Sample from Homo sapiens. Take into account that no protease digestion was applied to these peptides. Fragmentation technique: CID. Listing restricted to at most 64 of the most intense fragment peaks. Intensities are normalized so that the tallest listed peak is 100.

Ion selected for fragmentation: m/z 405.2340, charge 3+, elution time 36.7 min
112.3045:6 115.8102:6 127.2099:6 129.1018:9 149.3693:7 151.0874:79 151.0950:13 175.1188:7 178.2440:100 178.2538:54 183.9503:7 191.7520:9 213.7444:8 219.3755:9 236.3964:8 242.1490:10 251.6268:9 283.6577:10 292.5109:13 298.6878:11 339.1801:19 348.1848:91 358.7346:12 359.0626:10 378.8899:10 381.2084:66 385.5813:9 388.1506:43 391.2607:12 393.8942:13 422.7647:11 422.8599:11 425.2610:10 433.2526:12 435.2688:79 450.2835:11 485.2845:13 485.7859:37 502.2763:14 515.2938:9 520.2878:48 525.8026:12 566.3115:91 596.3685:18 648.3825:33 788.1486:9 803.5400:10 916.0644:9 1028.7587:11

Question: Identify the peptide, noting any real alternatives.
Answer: {"RYISKMFLR": "99%"}

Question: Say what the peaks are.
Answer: {"y(1)": 175.1188, "y(4)²⁺": 283.6577, "b(6)-H2O²⁺": 381.2084, "b(3)": 433.2526, "y(3)": 435.2688, "b(4)-H2O": 502.2763, "b(4)": 520.2878, "y(4)": 566.3115, "b(5)": 648.3825}

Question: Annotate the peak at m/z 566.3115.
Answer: For m/z 566.3115, the assignment is y(4): the last 4 residues (MFLR), charge 1+.

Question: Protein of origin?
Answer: Small nuclear ribonucleoprotein Sm D2 (SNRPD2, P62316), residues 94 to 102.

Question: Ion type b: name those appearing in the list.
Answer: b3, b4 and b5.

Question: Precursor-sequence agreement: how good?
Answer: Error in ppm: 0.0 (calculated m/z 405.2340).